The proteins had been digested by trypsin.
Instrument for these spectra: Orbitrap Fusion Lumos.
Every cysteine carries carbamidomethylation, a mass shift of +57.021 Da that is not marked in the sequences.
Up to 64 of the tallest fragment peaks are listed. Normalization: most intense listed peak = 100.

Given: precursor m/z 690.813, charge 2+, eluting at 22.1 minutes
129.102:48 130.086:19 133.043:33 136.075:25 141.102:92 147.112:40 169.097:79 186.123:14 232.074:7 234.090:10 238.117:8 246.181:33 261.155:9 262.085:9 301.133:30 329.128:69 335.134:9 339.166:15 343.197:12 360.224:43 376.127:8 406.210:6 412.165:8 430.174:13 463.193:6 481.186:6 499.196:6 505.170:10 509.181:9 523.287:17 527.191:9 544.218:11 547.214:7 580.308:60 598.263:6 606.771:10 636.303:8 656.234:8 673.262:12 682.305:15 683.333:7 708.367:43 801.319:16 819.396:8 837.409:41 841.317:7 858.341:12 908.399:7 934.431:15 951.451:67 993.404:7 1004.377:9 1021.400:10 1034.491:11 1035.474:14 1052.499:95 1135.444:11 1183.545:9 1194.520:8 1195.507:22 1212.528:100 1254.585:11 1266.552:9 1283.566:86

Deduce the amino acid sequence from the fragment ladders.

Neutral precursor mass: 1379.611 Da, from m/z 690.813 at charge 2+.

y ions, from the C-terminus, starting at water plus a proton (19.018):
y1 147.112: +128.094 = K
y2 246.181: +99.069 = V
y3 360.224: +114.043 = N
y4 523.287: +163.063 = Y
y5 580.308: +57.021 = G
y6 708.367: +128.059 = Q
y7 837.409: +129.042 = E
y8 951.451: +114.042 = N
y9 1052.499: +101.048 = T
y10 1212.528: +160.029 = C(+57.02)
y11 1283.566: +71.038 = A
The last y ion falls 97.05 short of MH+, which corresponds to P

From the N-terminus, the b series, with one proton (1.007) as its origin:
b2 169.097: +168.090 = possibly A + P (order not shown)
b3 329.128: +160.031 = C(+57.02)
b4 430.174: +101.046 = T
b5 544.218: +114.044 = N
b6 673.262: +129.044 = E
b7 801.319: +128.057 = Q
b8 858.341: +57.022 = G
b9 1021.400: +163.059 = Y
b10 1135.444: +114.044 = N
Spacing between the final b ion and MH+ minus water: 227.16 = possibly K + V (order not shown)

The spectrum is assigned to PACTNEQGYNVK, calculated mass 1379.614 Da.

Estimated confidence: 99%
Identified fragments: y(1)-H2O = 129.102, y(1)-NH3 = 130.086, immonium C(cam) = 133.043, immonium Y = 136.075, a(2) = 141.102, y(1) = 147.112, b(2) = 169.097, AC internal = 232.074, CT-CO internal = 234.090, y(2) = 246.181, CT internal = 262.085, a(3) = 301.133, b(3) = 329.128, GYN internal = 335.134, y(3)-NH3 = 343.197, y(3) = 360.224, CTN internal = 376.127, b(4)-H2O = 412.165, b(4) = 430.174, QGYN internal = 463.193, CTNE internal = 505.170, y(4) = 523.287, b(5)-NH3 = 527.191, b(5) = 544.218, y(5) = 580.308, y(10)²⁺ = 606.771, b(6)-NH3 = 656.234, b(6) = 673.262, prec-NH3²⁺ = 682.305, y(6) = 708.367, b(7) = 801.319, y(7)-H2O = 819.396, y(7) = 837.409, b(8)-NH3 = 841.317, b(8) = 858.341, y(8)-NH3 = 934.431, y(8) = 951.451, a(9) = 993.404, b(9)-NH3 = 1004.377, b(9) = 1021.400, y(9)-H2O = 1034.491, y(9)-NH3 = 1035.474, y(9) = 1052.499, b(10) = 1135.444, y(10)-H2O = 1194.520, y(10)-NH3 = 1195.507, y(10) = 1212.528, y(11)-NH3 = 1266.552, y(11) = 1283.566